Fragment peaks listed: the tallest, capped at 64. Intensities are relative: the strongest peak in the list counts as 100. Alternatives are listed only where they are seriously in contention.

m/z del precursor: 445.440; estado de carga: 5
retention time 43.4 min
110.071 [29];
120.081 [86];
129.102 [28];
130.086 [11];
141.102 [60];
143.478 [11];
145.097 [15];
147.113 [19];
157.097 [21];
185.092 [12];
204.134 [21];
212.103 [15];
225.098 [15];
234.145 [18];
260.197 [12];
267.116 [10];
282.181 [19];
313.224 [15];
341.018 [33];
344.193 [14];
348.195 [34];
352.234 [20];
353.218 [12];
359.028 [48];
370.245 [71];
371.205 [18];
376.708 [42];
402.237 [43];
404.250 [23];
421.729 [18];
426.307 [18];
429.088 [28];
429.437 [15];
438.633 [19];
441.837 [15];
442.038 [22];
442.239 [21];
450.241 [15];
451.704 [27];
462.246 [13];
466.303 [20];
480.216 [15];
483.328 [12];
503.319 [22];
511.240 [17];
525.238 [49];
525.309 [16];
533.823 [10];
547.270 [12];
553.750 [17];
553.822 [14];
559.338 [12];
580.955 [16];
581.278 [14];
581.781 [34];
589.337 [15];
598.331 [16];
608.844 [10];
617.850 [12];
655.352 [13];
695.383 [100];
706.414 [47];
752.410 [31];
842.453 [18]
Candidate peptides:
  [Carbamidomethyl]-KLALTASHINQM[Oxidation]FPNIHSK [0.60]
  K[Carbamidomethyl]LALTASHINQM[Oxidation]FPNIHSK [0.10]
Positional isomers that this scan does not fully resolve.
Neutral mass: 2222.164 Da
Annotated peaks (best match): 147.113 is y1 +K, 234.145 is y2 +S, 371.205 is y3 +H, 598.331 is y5 +NI, 695.383 is y6 +P, 348.195 is y6^2, 842.453 is y7 +F, 421.729 is y7^2, 547.270 is y14^3, 580.955 is y15^3 +T, 370.245 is b3 +[Carbamidomethyl]-KLA, 483.328 is b4 +L, 553.822 is b10^2, 617.850 is b11^2 +Q, 129.102 is y1-H2O, 130.086 is y1-NH3, 282.181 is b2-NH3, 141.102 is b2-H2O^2, 352.234 is b3-H2O, 353.218 is b3-NH3, 466.303 is b4-NH3, 608.844 is b11-H2O^2, 441.837 is precursor-H2O^5, 442.038 is precursor-NH3^5, 212.103 is internal PN, 225.098 is internal SH, 462.246 is internal PNIH, 110.071 is imm H, 120.081 is imm F, 442.239 is precursor-NH3^5 iso1

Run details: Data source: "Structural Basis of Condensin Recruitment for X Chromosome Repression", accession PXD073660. The analysed material came from Caenorhabditis elegans. Experimental condition: treatment: BS3 cross-linking; dose: 0.5 mM BS3; extract: in-gel trypsin digest of cross-linked bands. Cleavage enzyme: trypsin. Recorded on Orbitrap Ascend.